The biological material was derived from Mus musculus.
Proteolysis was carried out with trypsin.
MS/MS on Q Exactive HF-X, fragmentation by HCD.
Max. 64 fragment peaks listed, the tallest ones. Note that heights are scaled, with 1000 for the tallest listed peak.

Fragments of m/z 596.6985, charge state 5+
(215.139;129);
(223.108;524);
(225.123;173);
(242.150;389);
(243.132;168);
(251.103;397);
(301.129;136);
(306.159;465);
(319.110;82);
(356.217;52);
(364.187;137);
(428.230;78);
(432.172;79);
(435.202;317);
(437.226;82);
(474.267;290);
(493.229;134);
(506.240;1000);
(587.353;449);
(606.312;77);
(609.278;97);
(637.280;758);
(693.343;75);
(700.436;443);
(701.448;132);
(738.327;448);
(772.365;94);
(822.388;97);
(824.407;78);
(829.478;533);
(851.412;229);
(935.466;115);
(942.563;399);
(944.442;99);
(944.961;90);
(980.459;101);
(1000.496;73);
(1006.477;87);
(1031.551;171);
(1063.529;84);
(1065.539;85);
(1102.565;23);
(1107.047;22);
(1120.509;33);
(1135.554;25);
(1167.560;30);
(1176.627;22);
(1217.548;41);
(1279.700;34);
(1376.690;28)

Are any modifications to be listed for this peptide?
The answer is no.

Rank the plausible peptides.
LQWLHQQELAEMKHNLELTMAEMR
Confidence in the match: 0.99

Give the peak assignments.
306.159 [y2], 435.202 [y3], 506.240 [y4], 637.280 [y5], 738.327 [y6], 851.412 [y7], 980.459 [y8], 242.150 [b2], 428.230 [b3], 1063.529 [b8], 1376.690 [b11], 225.123 [b2-NH3], 215.139 [int(LT)], 243.132 [int(EL)], 356.217 [int(LEL)]
Likely co-fragmented peptide: SYLEILAEVR (2+), giving 251.103 [b2], 364.187 [b3], 474.267 [y4], 493.229 [b4], 587.353 [y5], 606.312 [b5], 700.436 [y6], 829.478 [y7], 942.563 [y8]